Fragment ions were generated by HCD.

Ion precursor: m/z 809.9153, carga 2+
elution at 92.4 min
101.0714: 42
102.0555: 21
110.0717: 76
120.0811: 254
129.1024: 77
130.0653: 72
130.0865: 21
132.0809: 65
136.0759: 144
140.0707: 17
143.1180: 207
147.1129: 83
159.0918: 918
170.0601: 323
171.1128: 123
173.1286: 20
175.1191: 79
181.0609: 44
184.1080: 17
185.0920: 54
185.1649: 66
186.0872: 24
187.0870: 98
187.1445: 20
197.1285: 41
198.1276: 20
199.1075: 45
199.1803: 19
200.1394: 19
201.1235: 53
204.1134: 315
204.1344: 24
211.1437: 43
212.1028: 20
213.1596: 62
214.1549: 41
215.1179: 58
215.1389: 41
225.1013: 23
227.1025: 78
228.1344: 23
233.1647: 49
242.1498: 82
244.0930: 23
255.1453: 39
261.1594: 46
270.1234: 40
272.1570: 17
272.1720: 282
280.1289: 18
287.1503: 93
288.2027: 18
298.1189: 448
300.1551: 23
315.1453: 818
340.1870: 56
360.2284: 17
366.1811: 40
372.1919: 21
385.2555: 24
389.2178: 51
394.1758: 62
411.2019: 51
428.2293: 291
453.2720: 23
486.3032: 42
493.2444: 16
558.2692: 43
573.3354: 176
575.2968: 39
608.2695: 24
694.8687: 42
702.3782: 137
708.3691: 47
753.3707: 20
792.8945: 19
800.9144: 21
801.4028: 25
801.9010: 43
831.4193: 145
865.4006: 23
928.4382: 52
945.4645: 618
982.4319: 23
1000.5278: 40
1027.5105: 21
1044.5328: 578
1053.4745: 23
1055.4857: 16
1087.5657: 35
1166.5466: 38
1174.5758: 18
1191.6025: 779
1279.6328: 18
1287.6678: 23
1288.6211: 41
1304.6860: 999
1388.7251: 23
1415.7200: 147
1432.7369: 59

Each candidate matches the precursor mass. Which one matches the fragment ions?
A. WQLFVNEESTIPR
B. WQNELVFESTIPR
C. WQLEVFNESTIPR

Chosen: A (WQLFVNEESTIPR). Matched b and y ions per candidate: 15 for A, 9 for B and 11 for C.

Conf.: 99%
Marked peaks:
175.12 y_1
272.17 y_2
385.26 y_3
486.30 y_4
573.34 y_5
702.38 y_6
831.42 y_7
945.46 y_8
1044.53 y_9
1191.60 y_10
1304.69 y_11
1432.74 y_12
315.15 b_2
428.23 b_3
575.30 b_4
255.15 y_2-NH3
928.44 y_8-NH3
1027.51 y_9-NH3
1174.58 y_10-NH3
1287.67 y_11-NH3
1415.72 y_12-NH3
708.37 y_12-NH3²⁺
298.12 b_2-NH3
411.20 b_3-NH3
558.27 b_4-NH3
287.15 a_2
800.91 p-H2O²⁺
801.40 p-NH3²⁺
187.14 int. TI-CO
197.13 int. TI-H2O
211.14 int. IP
214.15 int. QL-CO
215.14 int. TI
233.16 int. LF-CO
242.15 int. QL
244.09 int. NE
261.16 int. LF
360.23 int. LFV
389.22 int. QLF
101.07 Imm-Q
102.06 Imm-E
120.08 Imm-F
159.09 Imm-W
801.90 p-NH3²⁺ isotope